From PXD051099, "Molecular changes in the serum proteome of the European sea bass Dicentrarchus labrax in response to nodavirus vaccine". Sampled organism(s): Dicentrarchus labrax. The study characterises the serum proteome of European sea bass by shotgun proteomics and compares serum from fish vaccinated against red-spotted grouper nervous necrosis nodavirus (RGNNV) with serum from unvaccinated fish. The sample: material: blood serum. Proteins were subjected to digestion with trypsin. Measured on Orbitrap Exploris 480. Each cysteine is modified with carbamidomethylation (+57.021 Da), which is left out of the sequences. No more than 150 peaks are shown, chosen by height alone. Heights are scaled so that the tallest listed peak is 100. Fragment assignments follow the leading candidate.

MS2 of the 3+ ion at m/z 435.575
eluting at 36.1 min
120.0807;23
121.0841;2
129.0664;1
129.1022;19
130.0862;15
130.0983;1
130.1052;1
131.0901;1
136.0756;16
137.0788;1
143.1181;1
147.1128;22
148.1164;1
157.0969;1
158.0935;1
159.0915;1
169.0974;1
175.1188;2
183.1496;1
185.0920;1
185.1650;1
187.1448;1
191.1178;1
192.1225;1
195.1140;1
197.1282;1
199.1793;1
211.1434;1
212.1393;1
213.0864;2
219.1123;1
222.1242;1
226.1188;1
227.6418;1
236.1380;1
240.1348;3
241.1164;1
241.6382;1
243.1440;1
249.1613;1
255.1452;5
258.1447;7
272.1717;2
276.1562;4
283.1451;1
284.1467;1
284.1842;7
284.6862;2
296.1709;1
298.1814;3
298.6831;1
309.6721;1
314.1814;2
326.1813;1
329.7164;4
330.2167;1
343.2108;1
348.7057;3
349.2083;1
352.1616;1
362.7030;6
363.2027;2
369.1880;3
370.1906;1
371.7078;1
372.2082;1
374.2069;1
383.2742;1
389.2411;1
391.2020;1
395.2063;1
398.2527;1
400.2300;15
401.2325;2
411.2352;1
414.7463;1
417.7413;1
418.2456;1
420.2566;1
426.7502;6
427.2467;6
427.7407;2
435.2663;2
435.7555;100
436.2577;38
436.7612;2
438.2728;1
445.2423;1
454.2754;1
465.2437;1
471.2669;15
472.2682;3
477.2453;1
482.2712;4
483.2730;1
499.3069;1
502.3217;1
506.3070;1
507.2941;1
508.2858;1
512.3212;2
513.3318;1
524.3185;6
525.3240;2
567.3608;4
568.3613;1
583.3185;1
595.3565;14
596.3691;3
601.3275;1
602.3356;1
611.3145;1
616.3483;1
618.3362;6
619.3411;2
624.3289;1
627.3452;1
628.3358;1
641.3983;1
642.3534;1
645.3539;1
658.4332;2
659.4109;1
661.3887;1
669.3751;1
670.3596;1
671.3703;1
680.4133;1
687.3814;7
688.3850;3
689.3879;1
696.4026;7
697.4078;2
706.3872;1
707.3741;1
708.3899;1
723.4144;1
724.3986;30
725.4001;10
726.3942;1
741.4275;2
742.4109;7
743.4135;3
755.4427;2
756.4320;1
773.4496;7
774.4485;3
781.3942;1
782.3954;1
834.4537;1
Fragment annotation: {"120.08": "F immonium", "121.08": "F immonium iso1", "136.08": "Y immonium", "137.08": "Y immonium iso1", "158.09": "y1-NH3", "175.12": "y1", "226.12": "b2-NH3", "236.14": "y5++", "243.14": "b2", "255.15": "y2-NH3", "272.17": "y2", "296.17": "b3-H2O", "309.67": "y6++", "314.18": "b3", "326.18": "y3-NH3", "343.21": "y3", "374.21": "internal-PLY", "391.20": "y7++", "400.23": "y4", "401.23": "y4 iso1", "411.24": "b4", "445.24": "internal-APLY", "471.27": "y5", "472.27": "y5 iso1", "506.31": "b5-H2O", "507.29": "b5-NH3", "524.32": "b5", "525.32": "b5 iso1", "618.34": "y6", "619.34": "y6 iso1", "669.38": "b6-H2O", "670.36": "b6-NH3", "687.38": "b6", "688.39": "b6 iso1", "689.39": "b6 iso2", "781.39": "y7", "782.40": "y7 iso1", "834.45": "b7"}
Proposed peptide: NKAPLYFAGAPR
Confidence: very strong, 99%
Alternative assignments: n/a
Mods: none
Calculated mass: 1303.7037 Da
Matched intensity: 23%
Order not fixed by the main ion series: N1-K2